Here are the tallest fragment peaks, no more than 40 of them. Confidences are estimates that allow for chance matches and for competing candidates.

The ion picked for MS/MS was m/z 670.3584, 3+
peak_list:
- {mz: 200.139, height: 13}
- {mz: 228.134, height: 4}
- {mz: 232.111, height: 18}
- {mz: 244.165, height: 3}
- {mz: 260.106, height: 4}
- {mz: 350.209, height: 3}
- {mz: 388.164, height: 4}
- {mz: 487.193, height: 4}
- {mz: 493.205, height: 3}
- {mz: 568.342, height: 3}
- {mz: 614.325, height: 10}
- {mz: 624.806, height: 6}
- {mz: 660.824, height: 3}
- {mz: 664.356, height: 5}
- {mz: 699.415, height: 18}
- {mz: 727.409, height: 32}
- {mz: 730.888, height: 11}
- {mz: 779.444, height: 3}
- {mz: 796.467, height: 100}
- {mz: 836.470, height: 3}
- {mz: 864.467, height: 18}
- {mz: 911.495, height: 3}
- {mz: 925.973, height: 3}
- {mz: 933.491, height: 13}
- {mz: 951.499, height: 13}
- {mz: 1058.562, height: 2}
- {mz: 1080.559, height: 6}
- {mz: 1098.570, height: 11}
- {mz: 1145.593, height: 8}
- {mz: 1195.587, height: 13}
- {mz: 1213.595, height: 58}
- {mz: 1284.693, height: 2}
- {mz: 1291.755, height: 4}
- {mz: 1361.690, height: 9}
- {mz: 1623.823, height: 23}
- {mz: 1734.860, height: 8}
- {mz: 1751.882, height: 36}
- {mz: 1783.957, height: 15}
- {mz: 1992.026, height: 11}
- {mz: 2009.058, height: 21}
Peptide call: DRGSVVLHSFDPPITNVR
Confidence: probable
Modified residues: none
Error: +2.2 ppm
Share of listed intensity explained: 65%
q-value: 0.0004
Precursor neutral mass: 2008.053 Da
Marked peaks: 796.47 = y7 | 1213.60 = b11 | 727.41 = b7 | 2009.06 = precursor | 864.47 = b8 | 699.42 = y6 | 951.50 = b9 | 1195.59 = b11-H2O | 933.49 = b9-H2O | 1098.57 = b10 | 614.33 = b6 | 1145.59 = y10 | 1080.56 = b10-H2O | 664.36 = precursor-H2O^3 | 487.19 = internal HSFD | 350.21 = y6^2 | 779.44 = y7-NH3 | 836.47 = a8 | 911.50 = y8 | 1058.56 = y9

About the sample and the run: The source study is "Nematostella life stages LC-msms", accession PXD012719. The origin of the sample is Nematostella vectensis. Digestion of the proteins employed trypsin. Instrument: Q Exactive. Multiply charged fragments may be listed at their singly charged m/z, since the data were charge-deconvoluted.